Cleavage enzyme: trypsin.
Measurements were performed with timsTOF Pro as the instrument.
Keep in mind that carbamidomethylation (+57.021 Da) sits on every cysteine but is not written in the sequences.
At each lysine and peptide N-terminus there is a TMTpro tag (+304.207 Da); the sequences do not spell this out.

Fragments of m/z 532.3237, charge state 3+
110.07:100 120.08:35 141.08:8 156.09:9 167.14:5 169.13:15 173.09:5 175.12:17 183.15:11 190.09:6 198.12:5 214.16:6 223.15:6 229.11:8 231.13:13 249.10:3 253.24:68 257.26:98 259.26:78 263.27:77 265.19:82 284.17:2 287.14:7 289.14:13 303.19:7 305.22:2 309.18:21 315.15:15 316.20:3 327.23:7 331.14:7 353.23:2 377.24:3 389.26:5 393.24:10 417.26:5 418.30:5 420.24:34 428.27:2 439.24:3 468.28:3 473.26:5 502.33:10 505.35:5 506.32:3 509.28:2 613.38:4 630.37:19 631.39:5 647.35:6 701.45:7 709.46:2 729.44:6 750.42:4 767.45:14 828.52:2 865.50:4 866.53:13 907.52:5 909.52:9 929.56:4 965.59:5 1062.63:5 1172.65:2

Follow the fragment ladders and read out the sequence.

The precursor m/z of 532.3237 at charge 3+ translates to a neutral mass of 1593.949 Da.

y series | from C-terminus | start H2O + H+ (19.018):
y1 175.12: +156.10 = R
y3 389.26: +214.14 = perhaps L/I + T (order unknown)
y4 502.33: +113.07 = L/I
y6 767.45: +265.12 = perhaps H + Q (order unknown)
y7 866.53: +99.08 = V
Step from the last y ion to MH+: 728.43 = an unresolved gap

From a start of one proton (1.007), the b ions read from the N-terminal end:
b1 420.24: +419.23 = D with the terminal +304.21
b3 630.37: +210.13 = perhaps L/I + P (order unknown)
b4 729.44: +99.07 = V
b5 828.52: +99.08 = V
b6 965.59: +137.07 = H

b 965.59 plus y 502.33 differs from the neutral mass plus two protons by 128.04 = Q

That gives D[210.13 Da]VVHQL[214.14 Da]R; these steps do not settle the rest. Each L may be isoleucine.

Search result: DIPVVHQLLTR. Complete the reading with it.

210.13 Da is IP, whose residues add up to 210.137.
214.14 Da is LT, whose residues add up to 214.132.
Peptide mass: 1593.953 Da (calculated).

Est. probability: 99%
Fragment matches: 110.07 is imm H, 420.24 is b1, 630.37 is b3, 175.12 is y1, 767.45 is y6, 866.53 is y7, 502.33 is y4, 729.44 is b4, 965.59 is b6, 389.26 is y3, 1062.63 is y9, 613.38 is y5-NH3, 750.42 is y6-NH3, 828.52 is b5